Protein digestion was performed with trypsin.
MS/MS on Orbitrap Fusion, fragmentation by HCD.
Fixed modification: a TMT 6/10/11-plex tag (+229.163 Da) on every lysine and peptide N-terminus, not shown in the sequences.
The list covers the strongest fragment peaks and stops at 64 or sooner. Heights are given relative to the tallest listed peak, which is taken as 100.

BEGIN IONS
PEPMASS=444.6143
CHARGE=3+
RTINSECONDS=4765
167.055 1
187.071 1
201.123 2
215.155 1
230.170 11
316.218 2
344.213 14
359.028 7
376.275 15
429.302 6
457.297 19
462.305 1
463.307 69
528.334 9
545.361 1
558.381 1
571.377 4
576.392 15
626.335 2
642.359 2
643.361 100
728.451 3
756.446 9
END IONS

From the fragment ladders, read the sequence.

The neutral mass of the precursor (m/z 444.6143, 3+) is 1330.821 Da.

Start at 19.018 (water plus a proton) and follow the y series from the C-terminus:
y1 376.275: +357.257 = K(+229.16)
y2 463.307: +87.032 = S
y3 576.392: +113.085 = L/I
From the final y ion to the whole peptide (MH+): 755.44 = a gap, not read here

b ladder (N-terminus first), start = proton (1.007):
b1 344.213: +343.206 = N with the terminal +229.16
b2 457.297: +113.084 = L/I
b3 528.334: +71.037 = A
b4 643.361: +115.027 = D
b5 756.446: +113.085 = L/I
The last b ion falls 557.37 short of MH+ minus water, which corresponds to a gap, not read here

Assigned peptide NIADIISK, theoretical mass 1330.823 Da. The ladders do not distinguish L from I.

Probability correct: 0.99
Fragment ions:
643.36 b4+
463.31 y2+
457.30 b2+
576.39 y3+
376.28 y1+
344.21 b1+
230.17 whole tag
756.45 b5+
528.33 b3+
429.30 a2+
728.45 a5+
201.12 internal-IS
626.34 b4-NH3+
316.22 a1+
187.07 internal-AD
558.38 y3-H2O+